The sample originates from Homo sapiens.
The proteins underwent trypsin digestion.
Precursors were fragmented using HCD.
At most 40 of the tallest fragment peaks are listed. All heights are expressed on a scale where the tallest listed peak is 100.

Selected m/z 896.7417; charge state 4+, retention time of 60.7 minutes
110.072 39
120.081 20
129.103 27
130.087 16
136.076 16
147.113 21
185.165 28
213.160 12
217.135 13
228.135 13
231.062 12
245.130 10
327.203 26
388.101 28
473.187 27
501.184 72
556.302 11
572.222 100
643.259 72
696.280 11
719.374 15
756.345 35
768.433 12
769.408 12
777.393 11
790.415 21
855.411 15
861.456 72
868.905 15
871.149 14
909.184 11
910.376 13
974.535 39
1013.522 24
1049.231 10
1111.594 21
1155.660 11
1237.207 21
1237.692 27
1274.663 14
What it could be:
  VLNLEALKQKRFPPATENFLYHLAAAEQMLK (90%)
Mods: none
Chemical formula: C165H263N43O44S
Precursor mass error: -0.2 ppm
Share of listed intensity explained: 45%
Cleavages seen: 9 of 30
Observed mass: 3582.938 Da
Residues whose order the peaks leave open: V1-L2, L4-L20, A26-L30
Labelled peaks: 861.456 is y8, 110.072 is immonium H, 974.535 is y9, 185.165 is a2, 129.103 is y1-H2O, 327.203 is b3, 790.415 is y7, 147.113 is y1, 1111.594 is y10, 120.081 is immonium F, 130.087 is y1-NH3, 136.076 is immonium Y, 719.374 is y6, 1274.663 is y11, 228.135 is int LN, 217.135 is int FP-CO, 213.160 is b2, 556.302 is y10++, 1155.660 is b20++, 245.130 is int FP